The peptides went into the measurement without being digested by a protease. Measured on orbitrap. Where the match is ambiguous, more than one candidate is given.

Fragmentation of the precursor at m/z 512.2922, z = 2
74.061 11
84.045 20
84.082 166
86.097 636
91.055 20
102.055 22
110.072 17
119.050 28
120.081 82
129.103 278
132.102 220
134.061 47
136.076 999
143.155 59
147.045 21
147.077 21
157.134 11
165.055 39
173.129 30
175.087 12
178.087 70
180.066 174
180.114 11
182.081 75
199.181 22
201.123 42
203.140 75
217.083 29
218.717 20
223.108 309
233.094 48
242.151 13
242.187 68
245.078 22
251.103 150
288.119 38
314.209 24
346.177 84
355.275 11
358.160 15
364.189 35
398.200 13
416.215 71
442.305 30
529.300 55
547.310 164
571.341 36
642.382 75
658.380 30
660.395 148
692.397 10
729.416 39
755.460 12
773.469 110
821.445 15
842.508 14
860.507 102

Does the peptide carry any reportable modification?
Modifications to report: none.

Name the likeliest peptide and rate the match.
YSLLKSEAL
ID confidence: confident, 99%

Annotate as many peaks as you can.
84.045 is E-H2O immonium, 84.082 is K-NH3 immonium, 86.097 is L/I immonium, 102.055 is E immonium, 132.102 is y1, 136.076 is Y immonium, 173.129 is internal SL-CO, 201.123 is internal SL, 203.140 is y2, 217.083 is internal SE, 223.108 is a2, 233.094 is b2-H2O, 242.187 is internal LK, 251.103 is b2, 288.119 is internal SEA, 314.209 is internal SLL, 346.177 is b3-H2O, 364.189 is b3, 416.215 is internal KSEA, 442.305 is internal SLLK, 529.300 is y5-H2O, 547.310 is y5, 642.382 is y6-H2O, 660.395 is y6, 692.397 is b6, 755.460 is y7-H2O, 773.469 is y7, 821.445 is b7, 842.508 is y8-H2O, 860.507 is y8

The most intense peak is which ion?
Identity of m/z 136.076: Y immonium - the immonium ion of tyrosine.

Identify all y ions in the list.
y1, y2, y5, y6, y7 and y8.

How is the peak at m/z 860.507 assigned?
The identity of the m/z 860.507 peak is y8: the last 8 residues (SLLKSEAL), charge 1+.

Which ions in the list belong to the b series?
b2, b3, b6 and b7.